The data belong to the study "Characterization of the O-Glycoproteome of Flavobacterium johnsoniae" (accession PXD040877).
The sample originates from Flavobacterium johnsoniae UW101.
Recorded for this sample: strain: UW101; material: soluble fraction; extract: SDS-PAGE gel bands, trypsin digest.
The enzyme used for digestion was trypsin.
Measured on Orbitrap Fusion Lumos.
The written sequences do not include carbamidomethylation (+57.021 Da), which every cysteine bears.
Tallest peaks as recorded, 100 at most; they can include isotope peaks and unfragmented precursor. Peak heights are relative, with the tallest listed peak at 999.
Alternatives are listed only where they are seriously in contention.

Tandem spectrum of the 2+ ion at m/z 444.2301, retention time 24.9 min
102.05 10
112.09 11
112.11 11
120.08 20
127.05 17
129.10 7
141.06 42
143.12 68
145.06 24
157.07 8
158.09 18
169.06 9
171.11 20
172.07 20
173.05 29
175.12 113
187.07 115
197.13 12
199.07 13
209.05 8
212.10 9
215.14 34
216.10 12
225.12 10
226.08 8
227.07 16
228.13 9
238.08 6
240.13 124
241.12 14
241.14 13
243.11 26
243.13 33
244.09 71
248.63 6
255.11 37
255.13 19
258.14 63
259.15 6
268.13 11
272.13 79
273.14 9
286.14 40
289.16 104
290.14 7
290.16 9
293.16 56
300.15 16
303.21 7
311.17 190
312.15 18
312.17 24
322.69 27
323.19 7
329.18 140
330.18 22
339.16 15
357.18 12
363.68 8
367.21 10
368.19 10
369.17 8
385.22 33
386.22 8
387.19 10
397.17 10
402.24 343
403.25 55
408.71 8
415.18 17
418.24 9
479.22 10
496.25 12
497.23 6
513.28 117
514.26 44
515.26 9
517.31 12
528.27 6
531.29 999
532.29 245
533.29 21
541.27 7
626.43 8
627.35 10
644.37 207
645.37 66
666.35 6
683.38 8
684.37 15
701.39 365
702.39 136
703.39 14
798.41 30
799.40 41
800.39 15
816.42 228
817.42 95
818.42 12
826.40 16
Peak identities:
175.12: y_1
289.16: y_2
402.24: y_3
531.29: y_4
644.37: y_5
322.69: y_5^2
701.39: y_6
816.42: y_7
408.71: y_7^2
187.07: b_2
244.09: b_3
357.18: b_4
158.09: y_1-17
272.13: y_2-17
385.22: y_3-17
513.28: y_4-18
514.26: y_4-17
627.35: y_5-17
683.38: y_6-18
684.37: y_6-17
798.41: y_7-18
799.40: y_7-17
169.06: b_2-18
226.08: b_3-18
227.07: b_3-17
339.16: b_4-18
216.10: a_3
329.18: a_4
143.12: internal-GI-28
145.06: internal-N[Deamidated]G-28
171.11: internal-GI
173.05: internal-N[Deamidated]G
215.14: internal-IE-28
225.12: internal-IE-18
228.13: internal-LN
243.13: internal-IE
286.14: internal-N[Deamidated]GI
300.15: internal-GIE
415.18: internal-N[Deamidated]GIE
102.05: imm E
112.09: imm R-17
273.14: y_2-17+i
290.16: y_2+i
323.19: y_5^2+i
330.18: a_4+i
386.22: y_3-17+i
403.25: y_3+i
515.26: y_4-17+i
532.29: y_4+i
533.29: y_4+2i
645.37: y_5+i
702.39: y_6+i
703.39: y_6+2i
800.39: y_7-17+i
817.42: y_7+i
818.42: y_7+2i
Proposed sequence: AN[Deamidated]GIELNR, probability 0.99
Modifications: deamidation on N2
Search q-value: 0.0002
Order not fixed by the main ion series: none